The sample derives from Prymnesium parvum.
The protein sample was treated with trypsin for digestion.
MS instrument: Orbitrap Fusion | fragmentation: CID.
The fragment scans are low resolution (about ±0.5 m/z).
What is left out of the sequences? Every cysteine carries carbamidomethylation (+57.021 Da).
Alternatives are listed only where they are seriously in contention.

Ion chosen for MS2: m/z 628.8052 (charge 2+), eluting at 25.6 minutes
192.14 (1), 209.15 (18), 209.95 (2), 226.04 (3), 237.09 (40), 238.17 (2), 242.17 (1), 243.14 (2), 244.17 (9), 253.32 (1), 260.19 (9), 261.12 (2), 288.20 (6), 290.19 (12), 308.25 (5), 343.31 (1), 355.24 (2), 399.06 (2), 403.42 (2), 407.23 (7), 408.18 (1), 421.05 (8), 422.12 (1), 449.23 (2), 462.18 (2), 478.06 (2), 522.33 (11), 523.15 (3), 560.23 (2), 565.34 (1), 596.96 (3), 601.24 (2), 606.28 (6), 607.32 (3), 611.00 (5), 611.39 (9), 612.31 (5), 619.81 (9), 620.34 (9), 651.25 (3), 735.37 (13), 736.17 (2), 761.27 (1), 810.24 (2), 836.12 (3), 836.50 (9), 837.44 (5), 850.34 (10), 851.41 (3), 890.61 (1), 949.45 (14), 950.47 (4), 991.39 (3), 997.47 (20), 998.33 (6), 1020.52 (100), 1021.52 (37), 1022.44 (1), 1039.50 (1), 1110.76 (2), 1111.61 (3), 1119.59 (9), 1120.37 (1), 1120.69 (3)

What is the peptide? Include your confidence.
HVAVDEGSSDLK (0.99)

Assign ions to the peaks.
* 209.15 = a2
* 237.09 = b2
* 260.19 = y2
* 290.19 = b3-H2O
* 308.25 = b3
* 407.23 = b4
* 408.18 = b4 isotope
* 522.33 = b5
* 523.15 = b5 isotope
* 606.28 = y6
* 607.32 = y6 isotope
* 619.81 = p-H2O++
* 651.25 = b6
* 735.37 = y7
* 736.17 = y7 isotope
* 850.34 = y8
* 851.41 = y8 isotope
* 949.45 = y9
* 950.47 = y9 isotope
* 997.47 = b10
* 998.33 = b10 isotope
* 1020.52 = y10
* 1021.52 = y10 isotope
* 1119.59 = y11

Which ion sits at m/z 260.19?
m/z 260.19, ion y2, the last 2 residues (LK), charge 1+.

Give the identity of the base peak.
At m/z 1020.52 the ion is y10, which denotes the last 10 residues (AVDEGSSDLK), charge 1+.

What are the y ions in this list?
y2, y6, y7, y8, y9, y10 and y11.